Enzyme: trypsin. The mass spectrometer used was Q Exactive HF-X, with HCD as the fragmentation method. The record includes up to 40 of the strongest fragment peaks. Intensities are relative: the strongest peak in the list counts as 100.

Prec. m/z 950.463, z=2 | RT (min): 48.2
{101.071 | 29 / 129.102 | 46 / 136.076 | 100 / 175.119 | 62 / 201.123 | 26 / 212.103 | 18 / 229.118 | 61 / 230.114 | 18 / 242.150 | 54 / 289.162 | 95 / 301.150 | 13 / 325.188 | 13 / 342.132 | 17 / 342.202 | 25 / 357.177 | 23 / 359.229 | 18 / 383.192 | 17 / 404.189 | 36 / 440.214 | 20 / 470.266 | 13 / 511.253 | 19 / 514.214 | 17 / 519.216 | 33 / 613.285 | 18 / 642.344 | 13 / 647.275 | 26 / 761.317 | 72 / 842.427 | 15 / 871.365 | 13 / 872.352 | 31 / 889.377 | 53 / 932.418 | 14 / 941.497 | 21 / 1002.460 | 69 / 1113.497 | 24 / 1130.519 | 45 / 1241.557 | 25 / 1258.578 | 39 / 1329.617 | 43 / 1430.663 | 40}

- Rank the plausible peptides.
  {"IDLQTAQQLQNQDDNR": 0.99}

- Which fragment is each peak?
  175.119 y(1); 289.162 y(2); 404.189 y(3); 519.216 y(4); 647.275 y(5); 761.317 y(6); 889.377 y(7); 1002.460 y(8); 1130.519 y(9); 1258.578 y(10); 1329.617 y(11); 1430.663 y(12); 229.118 b(2); 342.202 b(3); 470.266 b(4); 642.344 b(6); 871.365 y(7)-H2O; 872.352 y(7)-NH3; 1113.497 y(9)-NH3; 1241.557 y(10)-NH3; 201.123 a(2); 212.103 QT-H2O internal; 230.114 QT internal; 242.150 LQ internal; 301.150 QTA internal; 357.177 DLQ internal; 101.071 Imm-Q

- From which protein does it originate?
  12S seed storage protein CRA1 (CRA1, P15455), residues 230 to 245 (other genes whose proteins hold it: 5).